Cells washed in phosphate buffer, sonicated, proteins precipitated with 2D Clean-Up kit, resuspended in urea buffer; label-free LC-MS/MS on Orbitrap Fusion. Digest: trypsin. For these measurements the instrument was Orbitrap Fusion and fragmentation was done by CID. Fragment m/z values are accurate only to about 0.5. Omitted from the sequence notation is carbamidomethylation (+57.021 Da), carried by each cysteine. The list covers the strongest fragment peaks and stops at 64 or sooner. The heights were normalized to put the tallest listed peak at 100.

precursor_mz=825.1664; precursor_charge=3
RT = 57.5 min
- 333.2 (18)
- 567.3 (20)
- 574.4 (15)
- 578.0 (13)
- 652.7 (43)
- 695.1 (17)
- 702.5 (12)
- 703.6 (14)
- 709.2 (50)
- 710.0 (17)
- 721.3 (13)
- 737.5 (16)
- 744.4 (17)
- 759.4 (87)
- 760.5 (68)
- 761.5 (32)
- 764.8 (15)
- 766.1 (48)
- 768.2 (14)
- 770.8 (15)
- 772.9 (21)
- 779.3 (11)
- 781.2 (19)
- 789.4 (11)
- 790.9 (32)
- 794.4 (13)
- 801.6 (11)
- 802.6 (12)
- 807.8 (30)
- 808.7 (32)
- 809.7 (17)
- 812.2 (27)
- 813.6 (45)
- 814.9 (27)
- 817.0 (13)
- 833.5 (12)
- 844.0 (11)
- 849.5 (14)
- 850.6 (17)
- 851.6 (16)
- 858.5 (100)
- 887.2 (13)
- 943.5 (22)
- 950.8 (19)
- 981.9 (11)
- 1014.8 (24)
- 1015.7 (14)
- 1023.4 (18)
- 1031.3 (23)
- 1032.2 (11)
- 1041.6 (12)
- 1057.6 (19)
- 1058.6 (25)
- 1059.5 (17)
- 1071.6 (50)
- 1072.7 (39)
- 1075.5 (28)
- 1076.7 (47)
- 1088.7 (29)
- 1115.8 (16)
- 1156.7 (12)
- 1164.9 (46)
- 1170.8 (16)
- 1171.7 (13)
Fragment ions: 333.2 y3, 574.4 y5, 702.5 y6, 759.4 y7, 943.5 y9, 1170.8 y11, 1031.3 y20^2+, 737.5 b7, 850.6 b8, 1075.5 b11, 652.7 b13^2+, 709.2 b14^2+, 766.1 b15^2+, 950.8 b19^2+, 1014.8 b20^2+, 1071.6 b21^2+, 833.5 b8-NH3, 1058.6 b11-NH3, 1057.6 y10 or b11-H2O, 1059.5 b11-NH3 13C, 1171.7 y11 13C
Top candidate: VAKNPVKLPAGVEINLAGQQLSVK
Probability correct: 99%
Modified residues: none
Monoisotopic mass: 2472.4428 Da
Mass error: +14.0 ppm
Backbone bonds with an ion: 12 of 23